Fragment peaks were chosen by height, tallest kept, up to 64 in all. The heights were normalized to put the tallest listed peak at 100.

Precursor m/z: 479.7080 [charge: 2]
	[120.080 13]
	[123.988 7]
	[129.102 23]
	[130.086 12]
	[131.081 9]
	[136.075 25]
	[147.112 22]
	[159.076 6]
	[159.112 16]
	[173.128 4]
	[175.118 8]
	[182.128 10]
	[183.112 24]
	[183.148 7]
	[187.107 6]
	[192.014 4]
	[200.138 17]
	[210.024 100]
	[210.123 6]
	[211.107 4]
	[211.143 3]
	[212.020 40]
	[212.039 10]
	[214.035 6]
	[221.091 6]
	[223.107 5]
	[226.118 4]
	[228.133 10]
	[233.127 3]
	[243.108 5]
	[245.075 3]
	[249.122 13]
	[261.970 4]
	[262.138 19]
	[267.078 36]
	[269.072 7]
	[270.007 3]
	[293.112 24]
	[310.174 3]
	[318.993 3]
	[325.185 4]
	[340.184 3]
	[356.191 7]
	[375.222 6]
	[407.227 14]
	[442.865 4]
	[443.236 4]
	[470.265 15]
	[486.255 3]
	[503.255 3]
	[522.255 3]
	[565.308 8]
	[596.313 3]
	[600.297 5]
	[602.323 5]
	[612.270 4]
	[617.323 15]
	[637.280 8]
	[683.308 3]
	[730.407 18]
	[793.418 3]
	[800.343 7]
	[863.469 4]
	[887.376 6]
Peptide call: ASYDDPYK [99%]
Mods: none
Chemical formula: C43H59N9O16
Mass error: -6.8 ppm
Matched intensity: 20%
Bond coverage: 7 of 7
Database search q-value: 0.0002
Taxon: Mus musculus
Order not fixed by the main ion series: none
Annotated peaks:
- 129.10: y1-H2O
- 130.09: y1-NH3
- 131.08: a2
- 136.08: Imm-Y
- 147.11: y1
- 159.08: b2
- 310.17: y2
- 407.23: y3
- 522.26: y4
- 637.28: y5
- 800.34: y6
- 887.38: y7

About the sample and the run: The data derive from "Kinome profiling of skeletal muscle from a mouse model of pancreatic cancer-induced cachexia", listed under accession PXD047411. This sample is of Mus musculus origin. Experimental condition: strain: C57BL/6J; material: quadriceps muscle; extract: multiplexed kinase inhibitor bead enrichment. For digestion, trypsin was used. Instrument and fragmentation method: Q Exactive HF, HCD.